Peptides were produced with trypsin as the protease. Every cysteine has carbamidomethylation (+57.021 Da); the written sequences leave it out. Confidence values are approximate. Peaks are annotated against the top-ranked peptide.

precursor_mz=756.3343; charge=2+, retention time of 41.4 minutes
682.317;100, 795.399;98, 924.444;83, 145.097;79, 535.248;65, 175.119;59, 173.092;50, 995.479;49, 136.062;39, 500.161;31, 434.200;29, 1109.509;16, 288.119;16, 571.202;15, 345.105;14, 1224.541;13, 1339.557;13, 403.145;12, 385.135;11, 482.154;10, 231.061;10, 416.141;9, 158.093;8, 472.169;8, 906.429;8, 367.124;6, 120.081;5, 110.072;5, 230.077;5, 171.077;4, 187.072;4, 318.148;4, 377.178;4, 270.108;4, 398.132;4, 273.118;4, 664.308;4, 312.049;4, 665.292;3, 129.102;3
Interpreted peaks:
* 175.119 = y1 +R
* 377.178 = y3 +SD
* 434.200 = y4 +G
* 535.248 = y5 +T
* 682.317 = y6 +F
* 795.399 = y7 +L
* 924.444 = y8 +E
* 995.479 = y9 +A
* 1224.541 = y11 +DN
* 173.092 = b2 +TA
* 288.119 = b3 +D
* 403.145 = b4 +D
* 158.093 = y1-NH3
* 273.118 = y2-NH3
* 664.308 = y6-H2O
* 665.292 = y6-NH3
* 906.429 = y8-H2O
* 270.108 = b3-H2O
* 385.135 = b4-H2O
* 500.161 = b5-NH3
* 571.202 = b6-NH3
* 145.097 = a2
* 187.072 = int. AD
* 230.077 = int. DN
* 231.061 = int. DD
* 345.105 = int. DDN
* 416.141 = int. ADDN
* 120.081 = immonium F
Call: TADDNAELFTGSDR - 99%
PTMs: none; Theoretical neutral mass: 1510.6536 Da; Share of listed intensity explained: 87%; Bond coverage: 11 of 13; Stretches of unproven order: T1-A2, S12-D13